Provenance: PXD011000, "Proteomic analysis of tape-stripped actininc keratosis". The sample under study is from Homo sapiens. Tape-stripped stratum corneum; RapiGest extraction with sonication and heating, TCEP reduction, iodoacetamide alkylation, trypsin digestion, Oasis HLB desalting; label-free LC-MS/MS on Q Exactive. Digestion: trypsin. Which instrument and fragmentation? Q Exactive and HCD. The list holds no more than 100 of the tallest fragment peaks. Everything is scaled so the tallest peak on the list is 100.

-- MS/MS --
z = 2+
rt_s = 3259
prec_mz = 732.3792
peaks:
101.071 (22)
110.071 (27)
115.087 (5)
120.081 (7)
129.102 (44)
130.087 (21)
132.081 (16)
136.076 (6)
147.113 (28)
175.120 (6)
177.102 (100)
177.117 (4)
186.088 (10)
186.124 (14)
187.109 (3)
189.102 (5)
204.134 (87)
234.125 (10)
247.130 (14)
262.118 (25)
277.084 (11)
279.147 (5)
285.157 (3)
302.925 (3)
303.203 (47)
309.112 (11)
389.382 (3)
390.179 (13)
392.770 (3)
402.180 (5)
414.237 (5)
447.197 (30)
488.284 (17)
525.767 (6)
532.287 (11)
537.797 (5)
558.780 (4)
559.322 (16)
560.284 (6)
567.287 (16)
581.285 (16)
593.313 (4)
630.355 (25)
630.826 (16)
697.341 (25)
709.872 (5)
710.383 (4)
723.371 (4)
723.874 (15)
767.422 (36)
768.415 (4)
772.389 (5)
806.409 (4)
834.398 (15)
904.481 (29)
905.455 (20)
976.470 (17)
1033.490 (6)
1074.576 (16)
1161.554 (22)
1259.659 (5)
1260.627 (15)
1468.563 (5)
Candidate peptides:
1) (+57.02)-FGQGIHHAAGQVGK - very likely, 90%
Mods: carbamidomethylation on the N-terminus
Elemental formula: C64H98N22O18
Share of listed intensity explained: 85%
Cleavages seen: 13 of 13
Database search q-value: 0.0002
Protein's organism: Homo sapiens
Precursor neutral mass: 1462.744 Da
Interpreted peaks:
- y1, 147.113
- y2, 204.134
- y3, 303.203
- y5, 488.284
- y6, 559.322
- y7, 630.355
- y8, 767.422
- y9, 904.481
- y11, 1074.576
- y11++, 537.797
- y13, 1259.659
- b2, 262.118
- b3, 390.179
- b4, 447.197
- b5, 560.284
- b6, 697.341
- b7, 834.398
- b8, 905.455
- b9, 976.470
- b10, 1033.490
- b11, 1161.554
- b11++, 581.285
- b12, 1260.627
- b12++, 630.826
- y1-H2O, 129.102
- y1-NH3, 130.087
- y2-H2O, 186.124
- y2-NH3, 187.109
- y4-NH3, 414.237
- y12-NH3++, 593.313
- a1, 177.102
- a2, 234.125
- a5, 532.287
- a7, 806.409
- p-H2O++, 723.371
- p-NH3++, 723.874
- internal-GQ, 186.088
- internal-GQV, 285.157
- imm(Q), 101.071
- imm(H), 110.071
- imm(F), 120.081